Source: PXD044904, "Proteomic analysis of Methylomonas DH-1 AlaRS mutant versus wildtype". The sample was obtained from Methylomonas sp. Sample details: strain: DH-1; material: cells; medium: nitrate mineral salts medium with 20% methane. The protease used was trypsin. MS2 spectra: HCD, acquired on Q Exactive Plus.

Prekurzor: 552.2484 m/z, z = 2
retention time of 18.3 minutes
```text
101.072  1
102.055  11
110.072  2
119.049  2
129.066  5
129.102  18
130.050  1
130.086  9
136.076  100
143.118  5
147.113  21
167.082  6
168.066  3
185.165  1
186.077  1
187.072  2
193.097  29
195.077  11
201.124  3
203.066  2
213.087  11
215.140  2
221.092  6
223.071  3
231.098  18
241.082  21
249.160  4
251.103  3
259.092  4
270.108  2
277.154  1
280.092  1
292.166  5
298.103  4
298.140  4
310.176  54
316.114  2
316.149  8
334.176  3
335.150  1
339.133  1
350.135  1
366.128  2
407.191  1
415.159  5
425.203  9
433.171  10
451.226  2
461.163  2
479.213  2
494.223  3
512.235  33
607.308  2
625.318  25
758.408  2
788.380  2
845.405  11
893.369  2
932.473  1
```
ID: EEGYISDYK (confidence 99%)
PTMs: none
Molecular formula: C49H70N10O19
Calculated mass: 1102.4819 Da
Share of listed intensity explained: 83%
Order not shown by the fragments: none
Fragment assignments: 102.055 is a1 | 129.102 is y1-H2O | 130.086 is y1-NH3 | 136.076 is Imm-Y | 147.113 is y1 | 187.072 is int(EG) | 193.097 is int(GY-CO) | 201.124 is int(IS) | 203.066 is int(SD) | 221.092 is int(GY) | 231.098 is a2 | 241.082 is b2-H2O | 249.160 is int(YI-CO) | 259.092 is b2 | 277.154 is int(YI) | 292.166 is y2-H2O | 298.103 is b3-H2O | 298.140 is int(ISD-H2O) | 310.176 is y2 | 316.114 is b3 | 316.149 is int(ISD) | 334.176 is int(GYI) | 350.135 is int(EGY) | 366.128 is int(SDY) | 407.191 is y3-H2O | 425.203 is y3 | 461.163 is b4-H2O | 479.213 is y8-NH3++ | 494.223 is y4-H2O | 512.235 is y4 | 607.308 is y5-H2O | 625.318 is y5 | 788.380 is y6 | 845.405 is y7